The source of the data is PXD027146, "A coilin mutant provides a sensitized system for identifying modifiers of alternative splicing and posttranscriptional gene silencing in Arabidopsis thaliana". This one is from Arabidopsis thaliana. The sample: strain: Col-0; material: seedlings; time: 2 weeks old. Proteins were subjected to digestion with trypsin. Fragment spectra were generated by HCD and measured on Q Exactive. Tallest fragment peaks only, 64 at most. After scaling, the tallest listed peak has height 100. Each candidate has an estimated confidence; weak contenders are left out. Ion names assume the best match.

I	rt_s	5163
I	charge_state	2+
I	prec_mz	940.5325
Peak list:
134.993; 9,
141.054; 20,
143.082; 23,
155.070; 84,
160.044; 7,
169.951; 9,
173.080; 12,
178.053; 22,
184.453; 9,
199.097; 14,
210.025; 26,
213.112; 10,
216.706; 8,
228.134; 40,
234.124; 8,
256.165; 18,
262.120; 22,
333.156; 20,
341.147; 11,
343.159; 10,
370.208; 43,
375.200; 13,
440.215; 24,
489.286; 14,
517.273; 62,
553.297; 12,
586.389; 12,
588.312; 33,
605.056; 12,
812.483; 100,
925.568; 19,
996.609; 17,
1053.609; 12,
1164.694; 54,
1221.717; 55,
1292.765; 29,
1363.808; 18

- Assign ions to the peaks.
  812.483 is y7; 517.273 is b4; 1221.717 is y12; 1164.694 is y11; 370.208 is b3; 228.134 is int IN; 588.312 is b5; 1292.765 is y13; 440.215 is int PENV; 143.082 is b1; 262.120 is int NF; 333.156 is int NFA; 925.568 is y8; 1363.808 is y14; 256.165 is b2; 996.609 is y9; 375.200 is int INF; 553.297 is int PENVL; 586.389 is y5; 341.147 is int PEN; 343.159 is int ENV; 234.124 is int NF-28

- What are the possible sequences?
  {"[Carbamyl]-VINFAAGPAALPENVLLK": "90%"}